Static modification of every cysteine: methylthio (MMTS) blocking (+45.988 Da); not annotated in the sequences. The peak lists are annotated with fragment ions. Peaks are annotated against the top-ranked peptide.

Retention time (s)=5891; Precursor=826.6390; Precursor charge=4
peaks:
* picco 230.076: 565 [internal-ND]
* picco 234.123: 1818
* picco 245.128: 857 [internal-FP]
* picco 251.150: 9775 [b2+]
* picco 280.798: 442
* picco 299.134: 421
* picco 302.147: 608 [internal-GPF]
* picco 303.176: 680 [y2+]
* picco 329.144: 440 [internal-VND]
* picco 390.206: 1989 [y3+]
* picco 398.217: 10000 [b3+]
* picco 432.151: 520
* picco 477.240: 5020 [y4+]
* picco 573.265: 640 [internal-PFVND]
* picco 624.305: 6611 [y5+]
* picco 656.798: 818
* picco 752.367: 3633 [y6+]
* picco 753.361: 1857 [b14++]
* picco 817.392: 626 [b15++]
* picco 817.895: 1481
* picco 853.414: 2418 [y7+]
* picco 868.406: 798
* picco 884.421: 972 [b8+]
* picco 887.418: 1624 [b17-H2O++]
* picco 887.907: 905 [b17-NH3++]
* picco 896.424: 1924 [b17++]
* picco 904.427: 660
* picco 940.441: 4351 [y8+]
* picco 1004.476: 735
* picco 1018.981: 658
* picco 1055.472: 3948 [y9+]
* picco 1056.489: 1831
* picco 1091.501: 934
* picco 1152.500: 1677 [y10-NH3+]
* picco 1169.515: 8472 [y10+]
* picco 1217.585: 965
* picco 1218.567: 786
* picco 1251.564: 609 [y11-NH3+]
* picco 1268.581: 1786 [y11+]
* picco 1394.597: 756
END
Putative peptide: LHFPSSSQPHVSNSQTGPFVNDSTQFSSQR
Conf.: 99%
Could also be: -
Modifications: none | Elemental formula: C142H211N43O49 | Monoisotopic mass: 3302.5341 Da | Mass error: -2.2 ppm | Matched intensity: 84% | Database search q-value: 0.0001 | Neutral mass: 3302.527 Da | Residues whose order the peaks leave open: L1-H2, P4-Q8, P9-S14, T16-G17, P18-F19, Q29-R30

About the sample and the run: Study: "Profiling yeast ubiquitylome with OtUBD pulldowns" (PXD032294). Species of origin: Saccharomyces cerevisiae. Recorded for this sample: material: whole cell lysate, affinity pulldown eluate; medium: YPD; time: mid-exponential phase. enzyme=trypsin. The measurements were made on Q Exactive.